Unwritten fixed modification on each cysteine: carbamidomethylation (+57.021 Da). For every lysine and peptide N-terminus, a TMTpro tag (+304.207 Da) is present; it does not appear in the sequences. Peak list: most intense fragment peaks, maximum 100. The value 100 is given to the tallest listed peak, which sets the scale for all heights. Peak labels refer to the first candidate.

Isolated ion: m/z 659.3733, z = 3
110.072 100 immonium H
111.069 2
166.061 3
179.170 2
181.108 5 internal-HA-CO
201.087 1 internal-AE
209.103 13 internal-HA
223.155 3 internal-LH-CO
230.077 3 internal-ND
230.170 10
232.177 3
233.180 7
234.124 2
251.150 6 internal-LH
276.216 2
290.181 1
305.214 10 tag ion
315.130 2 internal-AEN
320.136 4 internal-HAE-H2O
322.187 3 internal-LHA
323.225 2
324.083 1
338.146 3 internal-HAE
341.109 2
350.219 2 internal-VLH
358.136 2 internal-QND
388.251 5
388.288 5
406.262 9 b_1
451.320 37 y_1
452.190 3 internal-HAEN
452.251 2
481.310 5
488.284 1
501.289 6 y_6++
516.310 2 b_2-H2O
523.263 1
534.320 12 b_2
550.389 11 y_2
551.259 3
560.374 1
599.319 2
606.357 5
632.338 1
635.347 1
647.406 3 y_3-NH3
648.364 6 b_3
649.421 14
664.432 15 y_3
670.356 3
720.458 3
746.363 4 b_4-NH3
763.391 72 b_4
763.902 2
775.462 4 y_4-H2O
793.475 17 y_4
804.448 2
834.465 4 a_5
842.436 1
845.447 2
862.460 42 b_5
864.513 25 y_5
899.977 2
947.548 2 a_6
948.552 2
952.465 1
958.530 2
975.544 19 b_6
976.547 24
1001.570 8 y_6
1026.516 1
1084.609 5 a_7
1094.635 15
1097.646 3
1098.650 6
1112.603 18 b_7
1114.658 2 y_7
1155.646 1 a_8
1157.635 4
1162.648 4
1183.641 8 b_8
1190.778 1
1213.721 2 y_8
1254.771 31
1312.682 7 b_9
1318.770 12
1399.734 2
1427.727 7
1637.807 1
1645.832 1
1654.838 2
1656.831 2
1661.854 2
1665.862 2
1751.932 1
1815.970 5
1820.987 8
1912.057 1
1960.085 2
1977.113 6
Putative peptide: TQNDVLHAENVK
How sure: 0.99
Modifications: only the fixed ones; Formula: C73[13C]14H144N20[15N]4O27; Calculated mass: 1975.0984 Da; Intensity explained: 67%; Cleavages seen: 11 of 11; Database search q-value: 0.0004; Source protein: Radixin isoform X1 (RDX, A0A9F2QYL4); Residues: 545-556; Precursor neutral mass: 1975.098 Da; Stretches of unproven order: none

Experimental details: The biological source of the sample is Python bivittatus. Sample details: material: heart ventricle tissue; mixed: pooled feeding timepoints (TMT multiplex). The proteins had been digested by trypsin. Mass spectrometer used: Q Exactive HF-X. Note that fragments of known charge are reported as if singly charged.